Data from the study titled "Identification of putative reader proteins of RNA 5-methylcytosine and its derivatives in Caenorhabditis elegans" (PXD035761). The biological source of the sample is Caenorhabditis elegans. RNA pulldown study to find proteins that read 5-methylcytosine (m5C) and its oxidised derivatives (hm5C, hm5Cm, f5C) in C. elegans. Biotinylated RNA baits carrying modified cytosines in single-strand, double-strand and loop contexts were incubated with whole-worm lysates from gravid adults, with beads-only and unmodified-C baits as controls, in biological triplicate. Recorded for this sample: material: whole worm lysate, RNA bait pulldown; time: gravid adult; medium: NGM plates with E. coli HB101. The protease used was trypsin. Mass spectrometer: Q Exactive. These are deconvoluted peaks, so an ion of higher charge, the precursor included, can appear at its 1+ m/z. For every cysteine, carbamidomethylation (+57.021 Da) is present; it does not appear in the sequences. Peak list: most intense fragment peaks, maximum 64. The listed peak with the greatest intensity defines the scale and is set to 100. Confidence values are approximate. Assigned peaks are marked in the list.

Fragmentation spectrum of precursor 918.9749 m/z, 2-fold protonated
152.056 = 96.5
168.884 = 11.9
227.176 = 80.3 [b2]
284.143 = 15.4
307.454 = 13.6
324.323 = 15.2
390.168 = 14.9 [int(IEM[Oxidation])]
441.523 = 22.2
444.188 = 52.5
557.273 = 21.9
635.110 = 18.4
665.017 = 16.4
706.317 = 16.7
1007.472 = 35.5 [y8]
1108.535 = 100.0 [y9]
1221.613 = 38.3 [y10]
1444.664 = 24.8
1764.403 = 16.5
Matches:
1. LLIEM[Oxidation]LTSDTEWLTR - strong, 90%
Mass error: +0.7 ppm
Intensity explained: 44%
Source protein: 1-phosphatidylinositol-5-phosphate 4-kinase (ppk-2, Q9BL73)
Species: Caenorhabditis elegans
Observed mass: 1835.935 Da
Order taken from the database: I3-M5, S8-R15